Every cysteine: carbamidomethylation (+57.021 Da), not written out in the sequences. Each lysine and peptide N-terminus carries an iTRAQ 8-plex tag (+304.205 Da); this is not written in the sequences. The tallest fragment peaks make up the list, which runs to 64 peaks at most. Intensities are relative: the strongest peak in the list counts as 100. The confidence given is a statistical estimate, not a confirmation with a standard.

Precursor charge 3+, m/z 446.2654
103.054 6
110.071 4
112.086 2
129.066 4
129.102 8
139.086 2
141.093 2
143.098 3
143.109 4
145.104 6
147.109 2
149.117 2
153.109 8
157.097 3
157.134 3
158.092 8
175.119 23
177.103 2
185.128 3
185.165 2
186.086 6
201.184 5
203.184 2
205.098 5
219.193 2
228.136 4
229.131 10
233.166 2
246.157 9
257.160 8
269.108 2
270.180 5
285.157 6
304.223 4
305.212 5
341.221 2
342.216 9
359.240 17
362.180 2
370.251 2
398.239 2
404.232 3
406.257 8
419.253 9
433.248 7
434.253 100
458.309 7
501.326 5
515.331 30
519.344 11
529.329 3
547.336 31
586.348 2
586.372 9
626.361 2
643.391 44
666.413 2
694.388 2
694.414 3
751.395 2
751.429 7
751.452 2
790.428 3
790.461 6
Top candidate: ELFGAGVLAR (prob. 99%)
Molecular formula: C54[13C]7H101N16[15N]O16 | Precursor neutral mass: 1335.774 Da | Residues the ladder does not order: none
Labelled peaks: Imm-R-17 112.086; int GA 129.066; int GV-28 129.102; int GV 157.097; int LA-28 157.134; y1-17 158.092; y1 175.119; int FG-28 177.103; int LA 185.128; int GAG 186.086; int FG 205.098; int AGV 228.136; y2-17 229.131; y2 246.157; int GVL 270.180; int GAGV 285.157; whole tag 305.212; int AGVL 341.221; y3-17 342.216; y3 359.240; a1 406.257; b1 434.253; y4 458.309; y5 515.331; a2 519.344; b2-18 529.329; b2 547.336; y6 586.372; y7-17 626.361; y7 643.391; a3 666.413; b3 694.414; b4 751.429; y8 790.461

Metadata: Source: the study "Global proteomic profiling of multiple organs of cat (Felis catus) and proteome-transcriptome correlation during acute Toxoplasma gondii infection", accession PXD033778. The sample was sourced from Felis catus. Sample conditions: time: 7 days post-infection. Digested with trypsin. Spectrometer: TripleTOF 5600.